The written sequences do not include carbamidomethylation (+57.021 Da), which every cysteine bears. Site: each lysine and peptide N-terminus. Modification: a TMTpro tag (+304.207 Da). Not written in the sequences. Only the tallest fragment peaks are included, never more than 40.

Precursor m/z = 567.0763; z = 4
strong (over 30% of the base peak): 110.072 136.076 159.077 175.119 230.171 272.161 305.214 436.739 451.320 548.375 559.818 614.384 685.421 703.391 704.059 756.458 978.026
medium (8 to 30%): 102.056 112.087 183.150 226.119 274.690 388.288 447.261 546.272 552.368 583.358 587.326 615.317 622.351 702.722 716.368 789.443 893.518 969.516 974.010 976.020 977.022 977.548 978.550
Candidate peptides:
1) GKLEELDRENLANR - 90%
Chemical formula: C84[13C]14H167N25[15N]4O31; Error: +1.2 ppm; Matched intensity: 20%; Bond coverage: 6 of 13; Measured neutral mass: 2264.276 Da
Peak identities: 175.119: y1; 305.214: whole tag; 436.739: y7++; 102.056: immonium E; 716.368: y6; 112.087: immonium R-NH3; 587.326: y5; 615.317: y10++; 583.358: b5++

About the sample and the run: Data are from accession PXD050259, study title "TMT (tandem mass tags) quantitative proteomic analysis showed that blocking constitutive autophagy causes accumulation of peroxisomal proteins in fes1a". Sample origin: Arabidopsis thaliana. Nine-day-old seedlings were lysed in SDT buffer, digested with trypsin by FASP, and 100 µg peptides per sample were TMT-labelled. The pooled peptides were fractionated and analysed by LC-MS/MS on a Q Exactive HF. Sample details: material: seedlings; medium: MS solid medium. Digestion enzyme: trypsin. How were the spectra acquired? On Q Exactive HF, using HCD.